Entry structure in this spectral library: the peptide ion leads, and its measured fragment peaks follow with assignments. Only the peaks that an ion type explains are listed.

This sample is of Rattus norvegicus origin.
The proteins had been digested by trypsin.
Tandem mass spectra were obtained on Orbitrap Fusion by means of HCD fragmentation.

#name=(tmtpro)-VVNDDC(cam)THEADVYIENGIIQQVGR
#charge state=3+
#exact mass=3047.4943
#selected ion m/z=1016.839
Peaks
(175.119, 12) (y1)
(211.119, 5) (internal TH-CO)
(232.140, 15) (y2)
(239.114, 11) (internal TH)
(267.108, 12) (internal HE)
(305.214, 10) (intact tag)
(331.208, 8) (y3)
(376.287, 14) (a1)
(404.282, 40) (b1)
(453.172, 13) (internal HEAD)
(459.267, 9) (y4)
(503.351, 20) (b2)
(587.325, 14) (y5)
(614.290, 11) (b8-H2O 2+)
(617.393, 8) (b3)
(623.296, 24) (b8 2+)
(623.797, 25) (b8 2+ iso1)
(687.817, 42) (b9 2+)
(700.409, 16) (y6)
(723.335, 12) (b10 2+)
(732.421, 15) (b4)
(771.844, 6) (b11-H2O 2+)
(780.849, 67) (b11 2+)
(781.350, 100) (b11 2+ iso1)
(813.493, 5) (y7)
(830.384, 16) (b12 2+)
(830.884, 25) (b12 2+ iso1)
(847.447, 24) (b5)
(870.515, 15) (y8)
(911.914, 8) (b13 2+)
(984.557, 22) (y9)
(1007.478, 15) (b6)
(1090.514, 11) (b7-H2O)
(1108.525, 24) (b7)
(1113.599, 23) (y10)
(1226.684, 18) (y11)
(1227.687, 20) (y11 iso1)
(1389.747, 21) (y12)
(1390.751, 28) (y12 iso1)
(1488.818, 10) (y13)
(1489.819, 12) (y13 iso1)
(1603.845, 6) (y14)
(1604.848, 8) (y14 iso1)
(1674.879, 6) (y15)
Match confidence: 99%